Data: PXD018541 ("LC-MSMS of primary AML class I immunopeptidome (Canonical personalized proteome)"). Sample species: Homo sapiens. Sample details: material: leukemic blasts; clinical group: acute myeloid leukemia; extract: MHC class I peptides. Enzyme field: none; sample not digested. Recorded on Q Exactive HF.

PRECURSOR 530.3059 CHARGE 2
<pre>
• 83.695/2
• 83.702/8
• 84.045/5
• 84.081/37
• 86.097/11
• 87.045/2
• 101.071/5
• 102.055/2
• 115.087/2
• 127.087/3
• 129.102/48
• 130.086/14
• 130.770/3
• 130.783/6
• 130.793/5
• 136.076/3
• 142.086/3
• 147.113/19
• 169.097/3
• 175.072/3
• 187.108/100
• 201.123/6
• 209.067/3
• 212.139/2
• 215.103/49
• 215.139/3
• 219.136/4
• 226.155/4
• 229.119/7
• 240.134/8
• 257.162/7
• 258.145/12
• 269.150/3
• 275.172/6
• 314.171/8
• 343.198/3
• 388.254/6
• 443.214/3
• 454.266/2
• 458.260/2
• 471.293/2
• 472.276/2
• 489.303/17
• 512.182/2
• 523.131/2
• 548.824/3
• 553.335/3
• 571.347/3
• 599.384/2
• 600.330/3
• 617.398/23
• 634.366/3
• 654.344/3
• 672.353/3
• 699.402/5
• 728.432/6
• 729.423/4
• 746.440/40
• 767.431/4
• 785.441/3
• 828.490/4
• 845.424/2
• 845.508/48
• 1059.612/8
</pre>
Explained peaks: y1 +K (147.113), y2 +Q (275.172), y3 +I (388.254), y4 +T (489.303), y5 +K (617.398), y6 +E (746.440), y7 +V (845.508), b2 +DV (215.103), b3 +V (314.171), b4 +E (443.214), b6 +KT (672.353), b7 +I (785.441), y1-H2O (129.102), y1-NH3 (130.086), y2-H2O (257.162), y2-NH3 (258.145), y4-H2O (471.293), y4-NH3 (472.276), y5-H2O (599.384), y6-H2O (728.432), y7-NH3 (828.490), b6-H2O (654.344), b7-H2O (767.431), a2 (187.108), int VE-CO (201.123), int TI (215.139), int VE (229.119), int TIQ (343.198), int VEKT (458.260), imm. E-H2O (84.045), imm. K-NH3 (84.081), imm. L/I (86.097), imm. Q (101.071), imm. E (102.055)
Proposed peptide: DVVEKTIQK
Confidence: 99%
Close rivals: none close
Modified residues: none
Monoisotopic mass: 1058.5972 Da
Explained intensity: 83%
Bonds covered: 7 of 8